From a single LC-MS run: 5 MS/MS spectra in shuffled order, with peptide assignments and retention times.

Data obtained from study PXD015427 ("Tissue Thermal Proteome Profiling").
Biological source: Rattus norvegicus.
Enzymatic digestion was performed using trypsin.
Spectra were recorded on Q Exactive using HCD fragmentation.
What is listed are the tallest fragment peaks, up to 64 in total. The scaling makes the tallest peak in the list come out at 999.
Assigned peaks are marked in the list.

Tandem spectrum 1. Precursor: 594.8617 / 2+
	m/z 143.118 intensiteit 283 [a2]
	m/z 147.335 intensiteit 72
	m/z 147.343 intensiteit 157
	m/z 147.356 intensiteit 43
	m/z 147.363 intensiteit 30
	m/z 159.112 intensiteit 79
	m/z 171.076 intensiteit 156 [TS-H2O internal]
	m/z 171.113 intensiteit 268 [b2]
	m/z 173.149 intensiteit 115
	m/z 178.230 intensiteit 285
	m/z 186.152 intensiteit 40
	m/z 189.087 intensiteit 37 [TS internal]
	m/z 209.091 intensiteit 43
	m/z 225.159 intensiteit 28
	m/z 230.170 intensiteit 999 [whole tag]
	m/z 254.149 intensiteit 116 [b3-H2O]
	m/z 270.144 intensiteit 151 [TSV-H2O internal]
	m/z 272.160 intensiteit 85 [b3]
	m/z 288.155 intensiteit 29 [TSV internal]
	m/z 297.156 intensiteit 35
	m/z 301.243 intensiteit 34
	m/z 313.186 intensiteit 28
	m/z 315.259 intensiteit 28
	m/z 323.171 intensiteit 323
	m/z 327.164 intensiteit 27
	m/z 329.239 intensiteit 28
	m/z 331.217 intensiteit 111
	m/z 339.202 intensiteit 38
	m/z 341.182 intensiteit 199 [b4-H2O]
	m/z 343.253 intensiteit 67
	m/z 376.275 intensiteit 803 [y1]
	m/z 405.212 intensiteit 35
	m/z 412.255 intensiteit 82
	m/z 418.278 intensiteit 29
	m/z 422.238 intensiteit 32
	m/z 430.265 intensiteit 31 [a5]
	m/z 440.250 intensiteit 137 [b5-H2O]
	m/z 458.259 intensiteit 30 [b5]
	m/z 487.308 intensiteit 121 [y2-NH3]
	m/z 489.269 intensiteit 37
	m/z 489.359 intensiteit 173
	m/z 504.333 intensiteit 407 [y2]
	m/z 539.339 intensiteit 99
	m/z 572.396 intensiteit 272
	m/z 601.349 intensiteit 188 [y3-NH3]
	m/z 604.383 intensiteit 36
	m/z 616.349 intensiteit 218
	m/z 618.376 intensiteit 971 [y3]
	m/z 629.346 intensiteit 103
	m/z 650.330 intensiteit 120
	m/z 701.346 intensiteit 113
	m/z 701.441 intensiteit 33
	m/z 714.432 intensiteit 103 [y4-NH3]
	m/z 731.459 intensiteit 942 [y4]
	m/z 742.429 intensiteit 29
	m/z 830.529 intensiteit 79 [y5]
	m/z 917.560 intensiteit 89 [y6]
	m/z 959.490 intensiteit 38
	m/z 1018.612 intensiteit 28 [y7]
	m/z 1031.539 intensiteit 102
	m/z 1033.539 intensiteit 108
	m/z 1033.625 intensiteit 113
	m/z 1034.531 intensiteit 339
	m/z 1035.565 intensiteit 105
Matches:
1) GLTSVINQK[TMT6plex]: 0.99
RT (min): 33.4

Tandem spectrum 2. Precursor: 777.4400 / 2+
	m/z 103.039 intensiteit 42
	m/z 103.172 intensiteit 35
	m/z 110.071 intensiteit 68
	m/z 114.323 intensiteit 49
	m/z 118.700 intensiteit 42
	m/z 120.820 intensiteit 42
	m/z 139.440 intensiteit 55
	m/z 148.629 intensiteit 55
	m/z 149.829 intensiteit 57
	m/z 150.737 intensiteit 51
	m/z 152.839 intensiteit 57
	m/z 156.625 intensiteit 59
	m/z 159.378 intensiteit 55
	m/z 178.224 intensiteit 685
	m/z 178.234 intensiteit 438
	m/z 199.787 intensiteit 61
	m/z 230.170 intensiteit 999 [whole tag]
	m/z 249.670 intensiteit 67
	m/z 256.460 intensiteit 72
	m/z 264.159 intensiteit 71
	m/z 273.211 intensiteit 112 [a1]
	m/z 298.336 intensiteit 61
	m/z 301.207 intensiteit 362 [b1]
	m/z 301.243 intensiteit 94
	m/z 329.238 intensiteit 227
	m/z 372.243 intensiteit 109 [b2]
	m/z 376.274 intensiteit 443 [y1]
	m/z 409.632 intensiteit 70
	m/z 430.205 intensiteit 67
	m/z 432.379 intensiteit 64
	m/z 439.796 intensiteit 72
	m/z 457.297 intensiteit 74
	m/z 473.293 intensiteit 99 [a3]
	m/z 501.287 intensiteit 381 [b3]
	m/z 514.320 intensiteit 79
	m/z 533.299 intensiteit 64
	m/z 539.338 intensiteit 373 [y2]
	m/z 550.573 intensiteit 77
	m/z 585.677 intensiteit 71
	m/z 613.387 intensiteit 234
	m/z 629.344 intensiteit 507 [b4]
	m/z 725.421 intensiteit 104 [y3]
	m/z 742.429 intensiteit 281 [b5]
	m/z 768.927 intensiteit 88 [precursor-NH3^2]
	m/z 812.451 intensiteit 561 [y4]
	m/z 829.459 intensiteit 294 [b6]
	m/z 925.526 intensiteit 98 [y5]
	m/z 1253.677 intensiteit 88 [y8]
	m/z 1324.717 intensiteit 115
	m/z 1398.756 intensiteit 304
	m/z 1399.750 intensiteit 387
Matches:
1) [TMT6plex]-AAEQISWYK[TMT6plex]: 0.99
RT (min): 43.2

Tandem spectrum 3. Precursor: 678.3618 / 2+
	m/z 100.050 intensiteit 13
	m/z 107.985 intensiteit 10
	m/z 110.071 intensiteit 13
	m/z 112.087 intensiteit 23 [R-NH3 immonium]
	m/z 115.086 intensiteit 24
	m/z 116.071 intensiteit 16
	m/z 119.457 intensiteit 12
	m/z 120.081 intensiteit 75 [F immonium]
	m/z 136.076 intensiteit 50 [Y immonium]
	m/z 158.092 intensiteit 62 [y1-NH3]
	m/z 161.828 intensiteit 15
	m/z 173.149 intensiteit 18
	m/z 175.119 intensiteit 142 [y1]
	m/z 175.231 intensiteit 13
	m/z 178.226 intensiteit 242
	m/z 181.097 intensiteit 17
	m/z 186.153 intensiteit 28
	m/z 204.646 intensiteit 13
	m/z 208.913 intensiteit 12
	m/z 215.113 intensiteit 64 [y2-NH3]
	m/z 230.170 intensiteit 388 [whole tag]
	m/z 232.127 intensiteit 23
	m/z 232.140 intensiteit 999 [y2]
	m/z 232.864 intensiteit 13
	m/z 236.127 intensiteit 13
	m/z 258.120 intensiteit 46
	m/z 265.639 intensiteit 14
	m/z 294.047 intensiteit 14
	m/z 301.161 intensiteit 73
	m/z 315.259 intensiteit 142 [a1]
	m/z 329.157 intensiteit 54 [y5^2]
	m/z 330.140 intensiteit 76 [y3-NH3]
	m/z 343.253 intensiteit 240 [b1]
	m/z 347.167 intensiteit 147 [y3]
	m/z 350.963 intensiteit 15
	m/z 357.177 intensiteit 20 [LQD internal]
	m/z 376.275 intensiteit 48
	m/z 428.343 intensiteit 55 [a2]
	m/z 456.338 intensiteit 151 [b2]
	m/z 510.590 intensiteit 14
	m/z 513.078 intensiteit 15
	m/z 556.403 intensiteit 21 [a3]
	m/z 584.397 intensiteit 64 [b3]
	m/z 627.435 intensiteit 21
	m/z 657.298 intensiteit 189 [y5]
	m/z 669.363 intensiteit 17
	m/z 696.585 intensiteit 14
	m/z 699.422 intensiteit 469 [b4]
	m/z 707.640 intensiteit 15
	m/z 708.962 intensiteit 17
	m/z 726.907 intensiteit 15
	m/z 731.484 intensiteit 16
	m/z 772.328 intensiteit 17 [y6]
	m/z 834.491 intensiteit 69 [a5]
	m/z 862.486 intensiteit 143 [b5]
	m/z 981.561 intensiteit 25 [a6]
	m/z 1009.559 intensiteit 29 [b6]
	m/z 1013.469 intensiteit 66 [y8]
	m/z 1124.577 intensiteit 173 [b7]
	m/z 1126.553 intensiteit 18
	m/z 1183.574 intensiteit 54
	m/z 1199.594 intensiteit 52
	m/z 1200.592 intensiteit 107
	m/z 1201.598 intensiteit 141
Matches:
1) [TMT6plex]-LLQDYFN[Deamidated]GR: 0.99
RT (min): 51.0

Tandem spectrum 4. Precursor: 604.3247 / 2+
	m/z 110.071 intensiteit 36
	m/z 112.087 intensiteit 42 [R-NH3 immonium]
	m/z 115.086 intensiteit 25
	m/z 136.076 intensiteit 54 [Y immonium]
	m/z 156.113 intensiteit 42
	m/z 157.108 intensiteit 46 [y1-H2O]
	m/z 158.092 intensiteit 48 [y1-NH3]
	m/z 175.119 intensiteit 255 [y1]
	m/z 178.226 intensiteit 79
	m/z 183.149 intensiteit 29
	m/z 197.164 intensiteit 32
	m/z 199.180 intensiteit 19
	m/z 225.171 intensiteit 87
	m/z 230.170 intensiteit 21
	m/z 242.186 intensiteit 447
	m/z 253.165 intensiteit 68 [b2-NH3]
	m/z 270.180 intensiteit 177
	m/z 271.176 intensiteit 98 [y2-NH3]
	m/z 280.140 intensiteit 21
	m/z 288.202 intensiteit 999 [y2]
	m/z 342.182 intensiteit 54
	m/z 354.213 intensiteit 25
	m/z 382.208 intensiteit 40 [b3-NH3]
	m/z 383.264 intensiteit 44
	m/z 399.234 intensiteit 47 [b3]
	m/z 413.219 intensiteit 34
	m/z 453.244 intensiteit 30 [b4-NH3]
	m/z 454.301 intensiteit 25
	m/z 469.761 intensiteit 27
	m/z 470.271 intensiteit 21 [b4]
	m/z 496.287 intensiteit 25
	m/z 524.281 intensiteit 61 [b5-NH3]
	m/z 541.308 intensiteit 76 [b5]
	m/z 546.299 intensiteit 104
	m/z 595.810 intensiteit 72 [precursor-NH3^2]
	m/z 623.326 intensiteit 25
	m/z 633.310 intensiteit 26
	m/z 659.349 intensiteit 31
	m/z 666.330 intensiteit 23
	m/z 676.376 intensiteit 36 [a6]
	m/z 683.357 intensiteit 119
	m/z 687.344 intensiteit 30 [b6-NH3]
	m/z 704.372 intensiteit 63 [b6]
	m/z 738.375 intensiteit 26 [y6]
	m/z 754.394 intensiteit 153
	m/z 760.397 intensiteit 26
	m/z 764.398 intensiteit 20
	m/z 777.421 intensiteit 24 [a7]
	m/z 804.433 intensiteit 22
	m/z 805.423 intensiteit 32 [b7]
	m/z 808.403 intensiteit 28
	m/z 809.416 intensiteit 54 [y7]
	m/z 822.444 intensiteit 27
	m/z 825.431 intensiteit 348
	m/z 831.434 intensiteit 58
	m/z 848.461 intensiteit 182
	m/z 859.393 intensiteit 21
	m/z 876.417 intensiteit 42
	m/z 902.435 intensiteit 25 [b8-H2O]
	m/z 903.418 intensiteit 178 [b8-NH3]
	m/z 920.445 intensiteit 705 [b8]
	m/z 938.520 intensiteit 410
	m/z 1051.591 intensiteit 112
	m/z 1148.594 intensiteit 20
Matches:
1) RLEAAYTDLR: 0.99
RT (min): 24.0

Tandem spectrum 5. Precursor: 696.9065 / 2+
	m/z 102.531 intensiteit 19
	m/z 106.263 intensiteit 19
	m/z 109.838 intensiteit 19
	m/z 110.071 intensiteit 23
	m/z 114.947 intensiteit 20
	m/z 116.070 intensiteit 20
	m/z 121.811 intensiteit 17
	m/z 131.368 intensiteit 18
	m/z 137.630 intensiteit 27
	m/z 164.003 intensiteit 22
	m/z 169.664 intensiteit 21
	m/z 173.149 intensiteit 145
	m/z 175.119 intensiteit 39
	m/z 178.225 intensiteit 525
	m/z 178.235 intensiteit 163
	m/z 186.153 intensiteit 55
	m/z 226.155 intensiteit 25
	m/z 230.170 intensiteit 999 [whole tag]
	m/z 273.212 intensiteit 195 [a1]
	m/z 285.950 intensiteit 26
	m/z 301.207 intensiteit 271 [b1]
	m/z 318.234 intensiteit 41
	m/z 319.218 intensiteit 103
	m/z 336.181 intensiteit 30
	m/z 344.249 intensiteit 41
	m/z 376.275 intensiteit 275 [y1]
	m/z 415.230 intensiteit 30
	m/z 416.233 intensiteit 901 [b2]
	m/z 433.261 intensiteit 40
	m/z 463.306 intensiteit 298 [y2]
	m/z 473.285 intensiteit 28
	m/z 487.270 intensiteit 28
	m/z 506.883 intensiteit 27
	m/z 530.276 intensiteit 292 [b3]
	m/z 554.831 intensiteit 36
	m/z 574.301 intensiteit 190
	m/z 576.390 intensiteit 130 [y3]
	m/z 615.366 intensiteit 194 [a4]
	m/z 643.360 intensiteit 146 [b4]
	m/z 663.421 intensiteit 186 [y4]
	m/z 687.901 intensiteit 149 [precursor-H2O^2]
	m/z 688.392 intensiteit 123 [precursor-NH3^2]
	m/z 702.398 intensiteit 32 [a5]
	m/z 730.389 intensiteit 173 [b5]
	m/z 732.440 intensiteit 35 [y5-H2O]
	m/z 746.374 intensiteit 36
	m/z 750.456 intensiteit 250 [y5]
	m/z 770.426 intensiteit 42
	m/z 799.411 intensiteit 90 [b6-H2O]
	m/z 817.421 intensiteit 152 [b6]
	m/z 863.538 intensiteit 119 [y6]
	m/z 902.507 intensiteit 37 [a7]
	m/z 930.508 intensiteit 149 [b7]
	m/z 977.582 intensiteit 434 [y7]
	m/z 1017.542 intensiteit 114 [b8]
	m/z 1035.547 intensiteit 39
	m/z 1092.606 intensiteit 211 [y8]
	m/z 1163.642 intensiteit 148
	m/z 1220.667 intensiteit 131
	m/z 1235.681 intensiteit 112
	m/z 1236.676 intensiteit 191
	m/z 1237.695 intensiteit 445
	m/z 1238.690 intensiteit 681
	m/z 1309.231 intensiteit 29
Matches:
1) [TMT6plex]-AN[Deamidated]NLSSLSK[TMT6plex]: 0.99
RT (min): 35.2